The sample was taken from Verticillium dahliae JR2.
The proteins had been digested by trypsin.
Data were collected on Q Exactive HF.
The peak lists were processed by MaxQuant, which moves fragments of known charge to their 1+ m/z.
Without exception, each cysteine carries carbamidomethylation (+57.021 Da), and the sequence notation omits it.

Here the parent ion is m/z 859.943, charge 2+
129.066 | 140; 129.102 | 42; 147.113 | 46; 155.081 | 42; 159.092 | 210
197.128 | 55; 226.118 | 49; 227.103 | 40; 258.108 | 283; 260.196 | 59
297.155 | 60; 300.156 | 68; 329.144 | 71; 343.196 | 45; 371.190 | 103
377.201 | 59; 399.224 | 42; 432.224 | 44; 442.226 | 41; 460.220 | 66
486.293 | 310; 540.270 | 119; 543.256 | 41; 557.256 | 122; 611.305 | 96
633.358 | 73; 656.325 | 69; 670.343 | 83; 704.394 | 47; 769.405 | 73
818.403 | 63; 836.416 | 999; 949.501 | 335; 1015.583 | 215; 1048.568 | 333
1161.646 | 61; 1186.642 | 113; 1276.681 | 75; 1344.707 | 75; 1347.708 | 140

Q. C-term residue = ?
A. Residue: lysine (K).

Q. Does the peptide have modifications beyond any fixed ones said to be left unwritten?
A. None to report.

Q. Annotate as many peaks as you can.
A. 486.293 [y4]; 1015.583 [y9]; 159.092 [immonium W]; 1186.642 [y11]; 1344.707 [y13]; 633.358 [y5]; 260.196 [y2]; 704.394 [y6]; 147.113 [y1]; 129.102 [y1-H2O]

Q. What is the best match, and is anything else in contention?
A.
* STWSAGNPTLAFPELK - 99%

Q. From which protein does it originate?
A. Synaptobrevin homolog YKT6 (VDGE_08948, A0A444S5G4), residues 137 to 152 (other genes whose proteins hold it: 1).

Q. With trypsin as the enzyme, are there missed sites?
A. None present.

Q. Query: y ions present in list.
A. y1, y2, y4, y5, y6, y9, y11 and y13.